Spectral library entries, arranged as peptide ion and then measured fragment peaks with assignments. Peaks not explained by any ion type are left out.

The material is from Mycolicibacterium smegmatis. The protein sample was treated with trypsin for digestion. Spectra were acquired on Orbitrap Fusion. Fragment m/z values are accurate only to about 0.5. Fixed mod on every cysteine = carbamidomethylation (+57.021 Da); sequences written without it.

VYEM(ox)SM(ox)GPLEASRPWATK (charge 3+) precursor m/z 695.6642
129.1 ... 15% y1-H2O
130.1 ... 16% y1-NH3
136.1 ... 100% imm. Y
147.1 ... 18% y1
159.2 ... 4% imm. W
230.1 ... 4% y2-H2O
235.1 ... 99% a2
248.2 ... 18% y2
263.1 ... 29% b2
319.2 ... 8% y3
392.2 ... 11% b3
423.4 ... 6% y7^2
523.3 ... 10% y9^2
565.3 ... 8% y15^3
602.4 ... 16% y5
628.6 ... 21% y11^2
657.0 ... 54% y12^2
730.6 ... 16% y13^2
733.3 ... 10% b13-H2O^2
742.6 ... 21% b13^2
774.1 ... 29% y14^2
847.7 ... 32% y15^2
916.5 ... 23% y8
917.5 ... 14% y8 iso1
1045.5 ... 18% y9
1046.5 ... 10% y9 iso1
1158.7 ... 9% y10
1159.7 ... 3% y10 iso1
1255.8 ... 8% y11
1312.8 ... 13% y12
Confidence: 0.99

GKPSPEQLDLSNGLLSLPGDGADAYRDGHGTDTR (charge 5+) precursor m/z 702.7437
169.1 ... 10% b2-NH3
175.1 ... 10% y1
186.1 ... 5% b2
276.2 ... 73% y2
353.1 ... 14% b4-NH3
467.2 ... 6% b5
587.7 ... 100% y17^3
743.4 ... 27% y7
803.9 ... 24% y15^2
832.6 ... 50% y16^2
880.9 ... 44% y17^2
937.8 ... 13% y18^2
952.5 ... 12% b9 or b19^2
981.0 ... 10% y19^2
Confidence: 0.98

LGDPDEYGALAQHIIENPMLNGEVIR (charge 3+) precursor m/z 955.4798
136.1 ... 10% imm. Y
171.2 ... 20% b2
175.1 ... 25% y1
286.1 ... 36% b3
387.4 ... 13% y3
573.4 ... 17% y5
627.3 ... 18% b6
684.4 ... 14% b13^2
687.5 ... 30% y6
688.5 ... 13% y6 iso1
790.4 ... 11% b7
800.5 ... 35% y7
801.5 ... 19% y7 iso1
860.7 ... 8% y23^3
917.8 ... 15% y16^2 or y25^3
931.6 ... 12% y8
1009.7 ... 9% y18^2
1011.6 ... 9% y9-NH3
1028.6 ... 100% y9
1029.6 ... 49% y9 iso1
1038.3 ... 33% y19^2
1119.9 ... 32% y20^2
1142.7 ... 26% y10
1271.7 ... 40% y11
1272.7 ... 24% y11 iso1
1290.5 ... 19% y23^2
1384.8 ... 31% y12
1385.8 ... 22% y12 iso1
Confidence: 0.99

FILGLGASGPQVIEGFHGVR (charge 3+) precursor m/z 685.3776
175.2 ... 9% y1
233.2 ... 100% a2
243.2 ... 4% b2-H2O
261.1 ... 44% b2
331.2 ... 17% y3
431.3 ... 12% b4
468.2 ... 20% y4
469.1 ... 8% y4 iso1
597.4 ... 6% y5-H2O
615.5 ... 8% y5
620.1 ... 26% y11^2
648.7 ... 18% y12^2
672.4 ... 34% y6 or b7
692.1 ... 22% y13^2 or b14^2
756.1 ... 13% y15^2
783.3 ... 3% y7-H2O
801.4 ... 51% y7
802.4 ... 23% y7 iso1
812.4 ... 4% y16^2
897.8 ... 13% y18^2
913.5 ... 3% b10
914.5 ... 73% y8
915.4 ... 24% y8 iso1
995.6 ... 2% y9-H2O
1013.6 ... 25% y9
1014.5 ... 12% y9 iso1
1041.6 ... 2% b11
1141.5 ... 11% y10
1142.7 ... 5% y10 iso1
1238.7 ... 21% y11
1239.7 ... 10% y11 iso1
1295.7 ... 13% y12
1296.7 ... 6% y12 iso1
1382.7 ... 8% y13 or b14
Confidence: 0.99